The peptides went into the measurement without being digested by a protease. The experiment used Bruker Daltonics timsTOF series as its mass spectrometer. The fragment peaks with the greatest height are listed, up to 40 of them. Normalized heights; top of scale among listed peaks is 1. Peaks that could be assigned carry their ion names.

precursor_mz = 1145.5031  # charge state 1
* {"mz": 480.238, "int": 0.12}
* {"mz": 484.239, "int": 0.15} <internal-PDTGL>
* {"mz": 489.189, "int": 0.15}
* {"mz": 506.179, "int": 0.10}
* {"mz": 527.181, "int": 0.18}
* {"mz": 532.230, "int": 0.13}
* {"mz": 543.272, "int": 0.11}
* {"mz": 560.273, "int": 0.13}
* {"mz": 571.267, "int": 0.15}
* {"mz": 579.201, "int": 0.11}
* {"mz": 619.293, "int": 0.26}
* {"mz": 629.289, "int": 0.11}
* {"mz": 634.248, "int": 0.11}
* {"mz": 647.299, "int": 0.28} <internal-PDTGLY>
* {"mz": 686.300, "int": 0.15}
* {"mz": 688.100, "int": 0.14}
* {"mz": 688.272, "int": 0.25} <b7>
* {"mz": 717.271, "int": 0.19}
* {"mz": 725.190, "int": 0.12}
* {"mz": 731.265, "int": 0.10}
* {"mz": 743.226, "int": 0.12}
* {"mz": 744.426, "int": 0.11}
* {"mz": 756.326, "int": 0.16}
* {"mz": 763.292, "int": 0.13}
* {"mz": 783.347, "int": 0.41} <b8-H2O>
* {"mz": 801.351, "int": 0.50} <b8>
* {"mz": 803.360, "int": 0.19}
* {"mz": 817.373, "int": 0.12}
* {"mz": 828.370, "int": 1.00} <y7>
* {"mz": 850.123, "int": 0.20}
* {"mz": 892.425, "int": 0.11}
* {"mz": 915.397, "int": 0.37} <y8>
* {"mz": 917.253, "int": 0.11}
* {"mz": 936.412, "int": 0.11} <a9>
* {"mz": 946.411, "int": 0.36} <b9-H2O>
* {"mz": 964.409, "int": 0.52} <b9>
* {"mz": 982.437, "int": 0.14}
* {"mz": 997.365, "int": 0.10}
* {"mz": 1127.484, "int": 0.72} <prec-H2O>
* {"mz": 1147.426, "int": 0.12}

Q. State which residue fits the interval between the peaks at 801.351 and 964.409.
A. Gap: 163.058 | Match: tyrosine (Y) | Residue mass: 163.063

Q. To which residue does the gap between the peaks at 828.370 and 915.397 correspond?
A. The gap is 87.027, which matches serine (S), residue mass 87.032.

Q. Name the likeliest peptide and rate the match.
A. TESPDTGLYY (near certain, 99%)

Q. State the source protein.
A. Nucleobindin-1 (NUCB1, Q02818), residues 42 to 51.

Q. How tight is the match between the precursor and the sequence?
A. By calculation the m/z is 1145.4997, which means an error of +3.0 ppm.